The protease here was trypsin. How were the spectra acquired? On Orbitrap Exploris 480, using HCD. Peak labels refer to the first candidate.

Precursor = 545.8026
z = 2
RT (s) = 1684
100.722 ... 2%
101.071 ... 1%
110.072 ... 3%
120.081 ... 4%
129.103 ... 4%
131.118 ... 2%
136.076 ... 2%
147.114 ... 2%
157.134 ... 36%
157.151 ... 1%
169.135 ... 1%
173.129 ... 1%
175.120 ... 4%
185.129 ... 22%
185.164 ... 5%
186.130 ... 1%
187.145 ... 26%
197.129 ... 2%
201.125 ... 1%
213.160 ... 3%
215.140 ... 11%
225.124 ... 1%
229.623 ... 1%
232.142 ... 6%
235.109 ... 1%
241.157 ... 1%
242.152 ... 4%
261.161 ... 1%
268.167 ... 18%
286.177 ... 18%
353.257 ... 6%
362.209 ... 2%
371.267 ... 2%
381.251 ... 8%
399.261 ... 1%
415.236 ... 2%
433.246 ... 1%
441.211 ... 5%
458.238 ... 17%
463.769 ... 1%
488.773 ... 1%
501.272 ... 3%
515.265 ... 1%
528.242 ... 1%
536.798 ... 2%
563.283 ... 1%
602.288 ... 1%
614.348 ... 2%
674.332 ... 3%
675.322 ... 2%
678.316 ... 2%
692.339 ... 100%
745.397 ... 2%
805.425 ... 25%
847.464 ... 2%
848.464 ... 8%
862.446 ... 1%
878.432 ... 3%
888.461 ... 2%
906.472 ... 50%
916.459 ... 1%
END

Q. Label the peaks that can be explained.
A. [(175.120, "y1 +R"), (232.142, "y2 +G"), (458.238, "y4 +PE"), (692.339, "y6 +FS"), (805.425, "y7 +I"), (906.472, "y8 +T"), (185.129, "b2 +AI"), (286.177, "b3 +T"), (399.261, "b4 +I"), (441.211, "y4-NH3"), (528.242, "y5-NH3"), (674.332, "y6-H2O"), (888.461, "y8-H2O"), (501.272, "y9-H2O²⁺"), (268.167, "b3-H2O"), (381.251, "b4-H2O"), (157.134, "a2"), (371.267, "a4"), (536.798, "precursor-H2O²⁺"), (187.145, "int(IT-CO)"), (197.129, "int(IT-H2O)"), (215.140, "int(IT)"), (235.109, "int(FS)"), (261.161, "int(IF)"), (362.209, "int(TIF)"), (120.081, "F immonium")]

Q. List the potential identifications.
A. AITIFSPEGR - 99%